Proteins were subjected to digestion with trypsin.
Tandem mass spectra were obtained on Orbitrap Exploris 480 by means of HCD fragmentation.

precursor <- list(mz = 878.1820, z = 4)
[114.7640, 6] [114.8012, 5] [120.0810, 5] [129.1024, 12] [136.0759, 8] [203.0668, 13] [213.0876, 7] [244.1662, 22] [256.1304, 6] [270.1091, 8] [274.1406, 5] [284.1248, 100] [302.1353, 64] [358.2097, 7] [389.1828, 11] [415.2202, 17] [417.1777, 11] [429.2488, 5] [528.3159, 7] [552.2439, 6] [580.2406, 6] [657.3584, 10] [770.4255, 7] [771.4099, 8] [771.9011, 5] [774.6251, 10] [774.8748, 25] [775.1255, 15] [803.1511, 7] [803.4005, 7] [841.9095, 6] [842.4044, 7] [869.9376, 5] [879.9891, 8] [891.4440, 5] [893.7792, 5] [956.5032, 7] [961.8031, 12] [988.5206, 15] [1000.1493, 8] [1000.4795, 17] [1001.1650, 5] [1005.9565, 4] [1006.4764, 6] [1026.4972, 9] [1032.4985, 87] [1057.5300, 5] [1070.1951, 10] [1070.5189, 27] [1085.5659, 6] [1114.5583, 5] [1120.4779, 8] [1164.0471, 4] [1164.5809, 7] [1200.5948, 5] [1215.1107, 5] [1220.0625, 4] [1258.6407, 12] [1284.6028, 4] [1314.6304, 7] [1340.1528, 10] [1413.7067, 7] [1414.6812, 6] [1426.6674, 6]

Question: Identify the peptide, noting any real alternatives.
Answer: {"DSVLPDGFYSTTNHPTHVKVNDEWIEVANPK": 0.99}

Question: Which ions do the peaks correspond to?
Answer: y2 at 244.17, y3 at 358.21, y4 at 429.25, y5 at 528.32, y6 at 657.36, y9 at 1085.57, y10 at 1200.59, y11 at 1314.63, y12 at 1413.71, y13^2 at 771.41, y17^2 at 988.52, y20^2 at 1164.58, y21^2 at 1215.11, y22^2 at 1258.64, y23^2 at 1340.15, y23^3 at 893.78, y25^3 at 961.80, y26^3 at 1000.15, y27^3 at 1032.50, y28^3 at 1070.20, b2 at 203.07, b3 at 302.14, b4 at 415.22, y1-H2O at 129.10, b3-H2O at 284.12, a3 at 274.14, internal PD at 213.09, internal PDG at 270.11, internal PDGF at 417.18, internal PDGFY at 580.24, imm(F) at 120.08, imm(Y) at 136.08, y26^3 iso1 at 1000.48